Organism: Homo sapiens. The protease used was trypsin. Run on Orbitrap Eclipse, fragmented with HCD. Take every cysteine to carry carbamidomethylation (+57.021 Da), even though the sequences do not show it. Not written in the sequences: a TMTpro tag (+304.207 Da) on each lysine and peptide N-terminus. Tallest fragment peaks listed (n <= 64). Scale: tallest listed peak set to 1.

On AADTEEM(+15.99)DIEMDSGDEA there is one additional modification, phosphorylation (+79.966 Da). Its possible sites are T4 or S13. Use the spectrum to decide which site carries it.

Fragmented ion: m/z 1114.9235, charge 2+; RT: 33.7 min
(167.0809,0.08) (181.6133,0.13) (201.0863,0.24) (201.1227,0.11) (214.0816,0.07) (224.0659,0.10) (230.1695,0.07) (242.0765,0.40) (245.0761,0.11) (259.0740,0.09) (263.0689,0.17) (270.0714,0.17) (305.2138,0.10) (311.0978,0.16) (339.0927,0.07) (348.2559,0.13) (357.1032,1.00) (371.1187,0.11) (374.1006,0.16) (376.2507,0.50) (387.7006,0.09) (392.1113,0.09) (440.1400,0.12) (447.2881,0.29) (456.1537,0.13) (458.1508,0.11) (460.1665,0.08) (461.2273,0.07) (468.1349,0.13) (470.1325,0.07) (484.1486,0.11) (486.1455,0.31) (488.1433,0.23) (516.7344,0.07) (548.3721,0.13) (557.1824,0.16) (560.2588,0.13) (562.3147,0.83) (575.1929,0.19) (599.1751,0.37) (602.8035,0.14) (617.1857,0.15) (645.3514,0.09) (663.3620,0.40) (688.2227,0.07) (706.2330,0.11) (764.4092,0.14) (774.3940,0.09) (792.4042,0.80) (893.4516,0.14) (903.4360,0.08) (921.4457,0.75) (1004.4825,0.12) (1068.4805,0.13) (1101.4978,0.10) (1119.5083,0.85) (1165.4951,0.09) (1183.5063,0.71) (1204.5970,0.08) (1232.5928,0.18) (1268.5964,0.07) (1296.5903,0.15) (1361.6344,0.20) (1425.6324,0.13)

Modification at S13 explains b5 at 792.4042, b6 at 921.4457 and b8 at 1183.5063; modification at T4 does not. Site assignment: S13 (AADTEEM(+15.99)DIEMDS(+79.97)GDEA).

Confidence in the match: very strong, 99%
Peak assignments: b1 376.2507; b2 447.2881; b3 562.3147; b4 663.3620; b5 792.4042; b6 921.4457; b7 1068.4805; b8 1183.5063; b9 1296.5903; b10 1425.6324; y2-H2O 201.0863; y5-H3PO4 460.1665; y6-H3PO4 575.1929; y7-H3PO4 706.2330; b4-H2O 645.3514; b5-H2O 774.3940; b6-H2O 903.4360; b7-CH4SO 1004.4825; b8-CH4SO 1119.5083; b8-H2O 1165.4951; b9-CH4SO 1232.5928; b10-CH4SO 1361.6344; a1 348.2559; a5 764.4092; a6 893.4516; a9 1268.5964; DE internal 245.0761; M(+15.99)D internal 263.0689; EM(+15.99)D-H2O internal 374.1006; EM(+15.99)D internal 392.1113; intact tag 305.2138